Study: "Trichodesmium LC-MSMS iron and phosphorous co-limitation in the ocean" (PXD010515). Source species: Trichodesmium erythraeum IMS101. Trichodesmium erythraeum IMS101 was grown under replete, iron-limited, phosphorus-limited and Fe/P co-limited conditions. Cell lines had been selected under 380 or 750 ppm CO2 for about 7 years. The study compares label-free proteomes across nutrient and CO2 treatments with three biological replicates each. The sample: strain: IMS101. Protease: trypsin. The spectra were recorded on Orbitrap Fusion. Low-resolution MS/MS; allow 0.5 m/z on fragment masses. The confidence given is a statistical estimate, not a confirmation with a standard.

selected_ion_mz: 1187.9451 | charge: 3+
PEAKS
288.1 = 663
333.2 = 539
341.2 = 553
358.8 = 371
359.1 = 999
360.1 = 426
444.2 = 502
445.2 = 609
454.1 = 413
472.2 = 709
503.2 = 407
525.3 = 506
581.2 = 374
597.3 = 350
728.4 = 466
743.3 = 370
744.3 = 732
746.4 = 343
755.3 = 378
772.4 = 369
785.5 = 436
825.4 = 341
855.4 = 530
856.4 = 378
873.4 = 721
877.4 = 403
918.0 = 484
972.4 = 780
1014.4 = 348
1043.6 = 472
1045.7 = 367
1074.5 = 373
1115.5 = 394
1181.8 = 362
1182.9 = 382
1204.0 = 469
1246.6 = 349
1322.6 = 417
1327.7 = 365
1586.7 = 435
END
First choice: GTEAIAQTLADKQDAITIIGGGDSVAAVEQLGLGEK + a sodium ion in place of a proton (+21.982 Da) (site open)
Conf.: 40%
Other candidates: something else - 60%
Fragment annotation: 333.2 = y3 | 503.2 = y5 | 744.3 = y7 | 873.4 = y8 | 972.4 = y9 | 1043.6 = y10 | 1586.7 = y17 | 1014.4 = y21²⁺ | 1246.6 = y25²⁺ | 288.1 = b3 | 359.1 = b4 | 472.2 = b5 | 772.4 = b8 | 1327.7 = b13 | 1045.7 = b21²⁺ | 1074.5 = b22²⁺ | 341.2 = b4-H2O | 525.3 = b6-H2O | 755.3 = b8-NH3